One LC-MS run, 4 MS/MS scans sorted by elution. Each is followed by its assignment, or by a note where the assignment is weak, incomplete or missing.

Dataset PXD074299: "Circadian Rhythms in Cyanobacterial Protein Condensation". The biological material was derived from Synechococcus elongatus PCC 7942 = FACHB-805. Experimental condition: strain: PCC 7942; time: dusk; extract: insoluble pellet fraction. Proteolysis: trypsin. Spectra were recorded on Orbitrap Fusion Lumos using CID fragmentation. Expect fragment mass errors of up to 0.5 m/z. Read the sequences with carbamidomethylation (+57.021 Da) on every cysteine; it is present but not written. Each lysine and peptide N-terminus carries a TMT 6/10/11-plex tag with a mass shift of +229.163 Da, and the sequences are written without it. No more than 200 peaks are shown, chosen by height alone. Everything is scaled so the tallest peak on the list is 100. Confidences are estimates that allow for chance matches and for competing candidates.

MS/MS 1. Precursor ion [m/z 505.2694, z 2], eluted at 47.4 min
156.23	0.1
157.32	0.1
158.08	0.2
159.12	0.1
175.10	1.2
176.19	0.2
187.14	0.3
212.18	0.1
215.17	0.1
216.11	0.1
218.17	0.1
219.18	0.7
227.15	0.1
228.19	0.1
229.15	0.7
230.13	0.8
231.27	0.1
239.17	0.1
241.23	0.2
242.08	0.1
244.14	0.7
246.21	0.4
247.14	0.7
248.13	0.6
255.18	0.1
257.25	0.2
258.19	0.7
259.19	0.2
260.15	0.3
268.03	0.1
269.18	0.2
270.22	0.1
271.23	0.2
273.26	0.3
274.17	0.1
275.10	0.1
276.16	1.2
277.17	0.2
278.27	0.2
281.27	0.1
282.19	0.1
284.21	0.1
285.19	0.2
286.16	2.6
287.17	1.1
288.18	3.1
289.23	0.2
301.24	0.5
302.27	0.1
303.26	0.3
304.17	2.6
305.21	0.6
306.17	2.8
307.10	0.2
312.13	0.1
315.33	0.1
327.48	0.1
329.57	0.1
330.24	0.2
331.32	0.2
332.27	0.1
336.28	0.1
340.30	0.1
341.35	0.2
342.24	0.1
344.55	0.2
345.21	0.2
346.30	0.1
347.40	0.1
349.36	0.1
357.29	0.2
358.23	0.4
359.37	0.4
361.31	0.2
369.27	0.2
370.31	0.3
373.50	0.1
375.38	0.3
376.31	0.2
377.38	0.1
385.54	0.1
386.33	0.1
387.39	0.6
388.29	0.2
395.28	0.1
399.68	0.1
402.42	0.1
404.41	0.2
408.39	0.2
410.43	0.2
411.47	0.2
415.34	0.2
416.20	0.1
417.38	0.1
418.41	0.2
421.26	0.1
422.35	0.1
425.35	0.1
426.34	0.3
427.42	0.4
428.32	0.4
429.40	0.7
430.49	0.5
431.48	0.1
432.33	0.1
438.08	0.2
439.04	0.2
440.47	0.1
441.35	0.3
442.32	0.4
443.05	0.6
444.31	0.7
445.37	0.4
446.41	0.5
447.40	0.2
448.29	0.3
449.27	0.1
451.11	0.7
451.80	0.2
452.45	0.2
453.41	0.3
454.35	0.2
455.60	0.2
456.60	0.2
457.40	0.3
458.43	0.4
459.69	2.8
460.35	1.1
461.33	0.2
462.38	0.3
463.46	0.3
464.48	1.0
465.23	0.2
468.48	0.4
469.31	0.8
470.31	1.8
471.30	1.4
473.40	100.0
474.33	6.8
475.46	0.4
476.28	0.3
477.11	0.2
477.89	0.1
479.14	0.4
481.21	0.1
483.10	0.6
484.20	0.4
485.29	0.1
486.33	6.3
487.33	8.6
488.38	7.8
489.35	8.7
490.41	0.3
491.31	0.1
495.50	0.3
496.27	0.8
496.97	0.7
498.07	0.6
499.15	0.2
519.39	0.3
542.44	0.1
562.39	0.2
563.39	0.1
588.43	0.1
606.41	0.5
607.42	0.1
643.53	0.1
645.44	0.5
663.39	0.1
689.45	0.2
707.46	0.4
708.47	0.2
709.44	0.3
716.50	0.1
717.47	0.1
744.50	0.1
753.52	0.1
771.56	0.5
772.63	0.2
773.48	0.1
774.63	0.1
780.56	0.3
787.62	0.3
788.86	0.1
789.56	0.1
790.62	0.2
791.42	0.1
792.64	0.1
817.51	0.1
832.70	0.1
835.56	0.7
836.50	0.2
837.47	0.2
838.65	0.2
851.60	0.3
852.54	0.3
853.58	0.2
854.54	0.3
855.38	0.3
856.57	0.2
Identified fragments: y2-NH3 (286.16)
Proposed sequence: AM[+15.9949]ASTQR [60%]

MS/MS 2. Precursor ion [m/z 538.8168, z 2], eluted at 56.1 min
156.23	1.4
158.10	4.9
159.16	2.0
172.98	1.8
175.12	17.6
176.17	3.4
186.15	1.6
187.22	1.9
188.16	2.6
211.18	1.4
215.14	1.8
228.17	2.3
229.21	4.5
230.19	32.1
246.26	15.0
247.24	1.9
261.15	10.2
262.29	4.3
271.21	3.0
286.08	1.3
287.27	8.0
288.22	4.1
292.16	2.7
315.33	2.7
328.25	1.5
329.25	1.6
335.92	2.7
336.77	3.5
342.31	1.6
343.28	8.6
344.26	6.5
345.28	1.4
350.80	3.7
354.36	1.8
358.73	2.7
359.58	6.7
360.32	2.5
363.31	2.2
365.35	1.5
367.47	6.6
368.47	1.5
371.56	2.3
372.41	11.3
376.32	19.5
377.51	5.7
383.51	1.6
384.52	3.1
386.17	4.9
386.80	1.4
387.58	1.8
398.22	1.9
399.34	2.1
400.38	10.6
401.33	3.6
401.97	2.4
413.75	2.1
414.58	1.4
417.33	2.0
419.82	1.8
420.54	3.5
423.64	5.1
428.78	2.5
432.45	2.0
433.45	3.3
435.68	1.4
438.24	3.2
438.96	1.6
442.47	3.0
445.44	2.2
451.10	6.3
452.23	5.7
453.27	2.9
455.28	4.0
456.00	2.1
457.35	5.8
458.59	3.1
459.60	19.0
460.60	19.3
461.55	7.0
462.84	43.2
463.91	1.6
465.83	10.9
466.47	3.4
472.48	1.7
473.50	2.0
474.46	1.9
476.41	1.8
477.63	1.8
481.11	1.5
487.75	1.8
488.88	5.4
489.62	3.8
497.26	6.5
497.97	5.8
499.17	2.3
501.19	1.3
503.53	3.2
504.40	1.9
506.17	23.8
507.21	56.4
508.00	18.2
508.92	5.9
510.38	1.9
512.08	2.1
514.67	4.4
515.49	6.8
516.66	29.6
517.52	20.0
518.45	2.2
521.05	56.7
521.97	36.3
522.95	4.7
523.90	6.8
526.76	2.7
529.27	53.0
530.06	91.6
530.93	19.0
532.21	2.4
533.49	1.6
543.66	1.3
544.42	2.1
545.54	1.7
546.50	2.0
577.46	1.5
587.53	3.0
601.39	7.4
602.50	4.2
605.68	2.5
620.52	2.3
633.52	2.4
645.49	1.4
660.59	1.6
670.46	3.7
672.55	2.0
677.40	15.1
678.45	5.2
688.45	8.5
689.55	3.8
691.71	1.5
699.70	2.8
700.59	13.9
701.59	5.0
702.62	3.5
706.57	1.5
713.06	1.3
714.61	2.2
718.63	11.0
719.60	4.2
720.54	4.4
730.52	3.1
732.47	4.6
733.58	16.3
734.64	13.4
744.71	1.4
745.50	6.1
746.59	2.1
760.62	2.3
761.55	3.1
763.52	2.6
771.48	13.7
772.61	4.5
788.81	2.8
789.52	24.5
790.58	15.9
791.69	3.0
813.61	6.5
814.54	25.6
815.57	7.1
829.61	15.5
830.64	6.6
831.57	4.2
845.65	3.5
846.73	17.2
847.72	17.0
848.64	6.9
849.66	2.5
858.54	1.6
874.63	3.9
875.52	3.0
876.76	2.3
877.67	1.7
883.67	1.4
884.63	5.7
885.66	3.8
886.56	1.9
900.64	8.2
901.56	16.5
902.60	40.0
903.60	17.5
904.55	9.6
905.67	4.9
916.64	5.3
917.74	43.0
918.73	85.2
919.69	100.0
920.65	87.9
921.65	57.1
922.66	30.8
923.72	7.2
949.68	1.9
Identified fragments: y1 +R (175.12), y4 +M[+15.9949]AL (506.17), b5 (789.52), b6 +L (902.60), b5-H2O (771.48), y6 or b4 (718.63), parent-H2O^2 (530.06), b5-H2O 13C (772.61), b5 13C (790.58), b6 13C (903.60)
Proposed sequence: EVLM[+15.9949]ALR [90%]

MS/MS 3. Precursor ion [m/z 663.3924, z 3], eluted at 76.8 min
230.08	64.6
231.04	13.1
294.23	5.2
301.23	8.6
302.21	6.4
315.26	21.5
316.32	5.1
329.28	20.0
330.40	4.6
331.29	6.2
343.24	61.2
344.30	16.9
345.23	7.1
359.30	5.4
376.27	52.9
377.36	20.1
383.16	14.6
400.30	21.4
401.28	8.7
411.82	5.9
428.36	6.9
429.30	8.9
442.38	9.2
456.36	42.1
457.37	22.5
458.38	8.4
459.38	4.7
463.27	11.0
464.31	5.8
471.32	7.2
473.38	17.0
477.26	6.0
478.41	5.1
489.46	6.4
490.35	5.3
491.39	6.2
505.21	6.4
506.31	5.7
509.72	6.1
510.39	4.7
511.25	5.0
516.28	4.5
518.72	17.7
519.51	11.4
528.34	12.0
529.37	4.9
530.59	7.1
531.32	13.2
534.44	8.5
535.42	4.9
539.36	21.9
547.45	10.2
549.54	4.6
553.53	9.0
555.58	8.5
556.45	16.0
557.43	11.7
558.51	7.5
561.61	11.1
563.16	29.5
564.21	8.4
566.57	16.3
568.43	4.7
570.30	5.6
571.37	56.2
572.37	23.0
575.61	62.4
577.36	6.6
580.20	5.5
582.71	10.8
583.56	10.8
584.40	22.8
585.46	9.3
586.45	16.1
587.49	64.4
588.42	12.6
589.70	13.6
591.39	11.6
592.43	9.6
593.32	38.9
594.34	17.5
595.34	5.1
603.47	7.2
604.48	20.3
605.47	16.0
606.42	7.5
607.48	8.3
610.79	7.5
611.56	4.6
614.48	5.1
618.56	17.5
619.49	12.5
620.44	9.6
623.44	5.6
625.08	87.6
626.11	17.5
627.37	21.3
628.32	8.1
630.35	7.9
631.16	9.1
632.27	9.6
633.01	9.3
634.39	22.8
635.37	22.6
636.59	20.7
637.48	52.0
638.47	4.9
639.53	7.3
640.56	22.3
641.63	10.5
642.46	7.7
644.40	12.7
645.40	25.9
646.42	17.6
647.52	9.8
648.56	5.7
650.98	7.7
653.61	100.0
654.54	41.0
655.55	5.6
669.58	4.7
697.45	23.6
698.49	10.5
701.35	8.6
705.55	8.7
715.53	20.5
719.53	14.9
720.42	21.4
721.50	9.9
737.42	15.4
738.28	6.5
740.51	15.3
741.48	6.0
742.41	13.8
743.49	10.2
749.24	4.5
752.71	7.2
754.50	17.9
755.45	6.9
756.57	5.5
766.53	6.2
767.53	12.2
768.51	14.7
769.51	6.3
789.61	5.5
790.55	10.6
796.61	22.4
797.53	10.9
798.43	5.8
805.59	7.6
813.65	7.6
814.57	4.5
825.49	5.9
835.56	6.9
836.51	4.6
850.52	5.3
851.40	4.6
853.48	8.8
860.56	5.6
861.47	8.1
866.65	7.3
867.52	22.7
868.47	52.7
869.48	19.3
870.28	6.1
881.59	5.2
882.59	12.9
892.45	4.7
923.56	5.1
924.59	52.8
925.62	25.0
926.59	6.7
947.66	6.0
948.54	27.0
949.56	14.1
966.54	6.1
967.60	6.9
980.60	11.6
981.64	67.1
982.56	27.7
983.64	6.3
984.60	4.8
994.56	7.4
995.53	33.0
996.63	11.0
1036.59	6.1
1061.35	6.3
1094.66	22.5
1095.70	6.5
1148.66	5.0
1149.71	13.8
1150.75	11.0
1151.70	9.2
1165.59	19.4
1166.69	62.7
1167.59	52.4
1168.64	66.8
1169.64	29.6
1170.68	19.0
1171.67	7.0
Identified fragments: y1 +K (376.27), y3 +PN (587.49), y4 +Q (715.53), y8^2 (566.57), b1 +L (343.24), b2 +V (442.38), b8^2 (531.32), b10^2 +LV (637.48), b11^2 +Q (701.35), a1 (315.26), y3 13C (588.42)
Proposed sequence: LVSNLTGM[+15.9949]LVQPNK [90%]

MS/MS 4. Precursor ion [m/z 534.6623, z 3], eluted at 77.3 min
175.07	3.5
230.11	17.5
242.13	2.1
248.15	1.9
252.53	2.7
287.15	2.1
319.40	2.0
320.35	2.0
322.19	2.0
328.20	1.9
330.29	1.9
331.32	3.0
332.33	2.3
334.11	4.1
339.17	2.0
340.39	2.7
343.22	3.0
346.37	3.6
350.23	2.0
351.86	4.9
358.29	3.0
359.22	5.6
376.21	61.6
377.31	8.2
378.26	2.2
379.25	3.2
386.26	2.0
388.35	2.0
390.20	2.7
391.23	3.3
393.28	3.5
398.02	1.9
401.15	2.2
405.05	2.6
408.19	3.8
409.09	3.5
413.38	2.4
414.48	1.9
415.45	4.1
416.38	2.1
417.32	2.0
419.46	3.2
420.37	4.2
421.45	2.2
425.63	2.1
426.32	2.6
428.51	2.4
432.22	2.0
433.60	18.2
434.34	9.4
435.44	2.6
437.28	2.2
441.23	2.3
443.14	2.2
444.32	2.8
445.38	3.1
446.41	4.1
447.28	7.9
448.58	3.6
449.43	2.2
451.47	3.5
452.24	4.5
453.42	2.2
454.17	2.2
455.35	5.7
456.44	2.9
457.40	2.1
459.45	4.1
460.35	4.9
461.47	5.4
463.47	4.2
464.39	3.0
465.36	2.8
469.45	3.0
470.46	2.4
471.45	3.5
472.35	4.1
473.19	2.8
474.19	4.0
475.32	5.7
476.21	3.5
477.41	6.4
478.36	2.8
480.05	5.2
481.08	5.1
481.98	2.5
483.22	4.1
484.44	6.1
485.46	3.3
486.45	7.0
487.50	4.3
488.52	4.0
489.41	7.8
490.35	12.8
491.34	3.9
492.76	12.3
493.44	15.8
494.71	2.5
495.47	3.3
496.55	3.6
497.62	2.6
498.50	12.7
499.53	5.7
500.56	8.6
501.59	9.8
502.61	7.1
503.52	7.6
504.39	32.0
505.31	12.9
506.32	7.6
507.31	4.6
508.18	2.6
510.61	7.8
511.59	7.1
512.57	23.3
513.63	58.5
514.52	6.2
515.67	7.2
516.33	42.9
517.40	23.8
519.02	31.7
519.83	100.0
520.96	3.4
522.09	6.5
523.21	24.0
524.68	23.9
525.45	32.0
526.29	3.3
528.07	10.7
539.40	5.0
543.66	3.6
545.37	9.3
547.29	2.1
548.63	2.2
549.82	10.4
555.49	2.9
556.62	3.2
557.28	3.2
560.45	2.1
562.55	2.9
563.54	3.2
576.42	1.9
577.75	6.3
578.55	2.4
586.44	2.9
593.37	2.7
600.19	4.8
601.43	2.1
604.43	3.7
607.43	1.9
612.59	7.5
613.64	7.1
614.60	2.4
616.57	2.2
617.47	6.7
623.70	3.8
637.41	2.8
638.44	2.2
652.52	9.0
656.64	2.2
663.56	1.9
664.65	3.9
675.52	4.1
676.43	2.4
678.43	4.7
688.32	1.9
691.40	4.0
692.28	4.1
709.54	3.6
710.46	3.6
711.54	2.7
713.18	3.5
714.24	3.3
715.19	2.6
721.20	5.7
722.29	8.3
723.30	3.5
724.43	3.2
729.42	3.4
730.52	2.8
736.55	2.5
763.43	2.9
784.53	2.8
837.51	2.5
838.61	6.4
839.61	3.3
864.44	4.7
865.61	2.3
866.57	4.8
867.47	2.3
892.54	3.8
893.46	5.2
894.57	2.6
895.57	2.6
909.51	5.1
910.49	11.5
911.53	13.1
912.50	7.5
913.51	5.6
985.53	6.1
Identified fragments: y1 +K (376.21), y2 +Q (504.39), y5 +EM[+15.9949]I (893.46), b1 +L (343.22), b3 +PV (539.40), b4 +L (652.52), b7 +GEM[+15.9949] (985.53), b7^2 (493.44), b8^2 +I (549.82), y1 13C (377.31), y2 13C (505.31), y5 13C (894.57)
Proposed sequence: LPVLGEM[+15.9949]IQK [90%]